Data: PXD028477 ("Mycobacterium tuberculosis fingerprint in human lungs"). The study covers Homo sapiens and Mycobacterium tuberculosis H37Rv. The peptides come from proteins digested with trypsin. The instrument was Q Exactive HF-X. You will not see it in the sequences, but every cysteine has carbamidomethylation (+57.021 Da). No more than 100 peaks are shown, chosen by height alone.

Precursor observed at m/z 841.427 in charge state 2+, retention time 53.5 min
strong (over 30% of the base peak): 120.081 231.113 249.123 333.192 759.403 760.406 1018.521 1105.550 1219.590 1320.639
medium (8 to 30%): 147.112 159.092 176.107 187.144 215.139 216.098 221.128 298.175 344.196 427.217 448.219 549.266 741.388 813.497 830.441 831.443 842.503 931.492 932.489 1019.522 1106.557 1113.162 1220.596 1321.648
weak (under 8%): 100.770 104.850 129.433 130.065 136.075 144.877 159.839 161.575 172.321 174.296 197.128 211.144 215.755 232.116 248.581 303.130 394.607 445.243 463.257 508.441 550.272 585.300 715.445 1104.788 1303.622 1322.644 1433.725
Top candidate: FTITNSSTAPLTDWK, probability 0.99
Chemical formula: C76H116N18O25
Calculated mass: 1680.8359 Da
Cleavages seen: 12 of 14
From protein: Cellulose/chitin binding protein Rv1987 (CBD2, P9WLQ1)
Taxon: Mycobacterium tuberculosis
Precursor neutral mass: 1680.839 Da
Order taken from the database: F1-T2, P10-L11
Assigned peaks:
| m/z | ion |
|---|---|
| 120.081 | Imm-F |
| 147.112 | y1+ |
| 159.092 | Imm-W |
| 187.144 | int TI-CO |
| 197.128 | int TI-H2O |
| 211.144 | int PL |
| 215.139 | int TI |
| 216.098 | int TN |
| 221.128 | a2+ |
| 231.113 | b2-H2O+ |
| 232.116 | b2-H2O+ 13C |
| 249.123 | b2+ |
| 303.130 | int TNS |
| 333.192 | y2+ |
| 344.196 | b3-H2O+ |
| 427.217 | int PLTD |
| 445.243 | b4-H2O+ |
| 448.219 | y3+ |
| 463.257 | b4+ |
| 549.266 | y4+ |
| 550.272 | y4+ 13C |
| 741.388 | y6-H2O+ |
| 759.403 | y6+ |
| 760.406 | y6+ 13C |
| 830.441 | y7+ |
| 831.443 | y7+ 13C |
| 931.492 | y8+ |
| 932.489 | y8+ 13C |
| 1018.521 | y9+ |
| 1019.522 | y9+ 13C |
| 1105.550 | y10+ |
| 1106.557 | y10+ 13C |
| 1219.590 | y11+ |
| 1220.596 | y11+ 13C |
| 1303.622 | y12-NH3+ |
| 1320.639 | y12+ |
| 1321.648 | y12+ 13C |
| 1322.644 | y12+ 13C2 |
| 1433.725 | y13+ |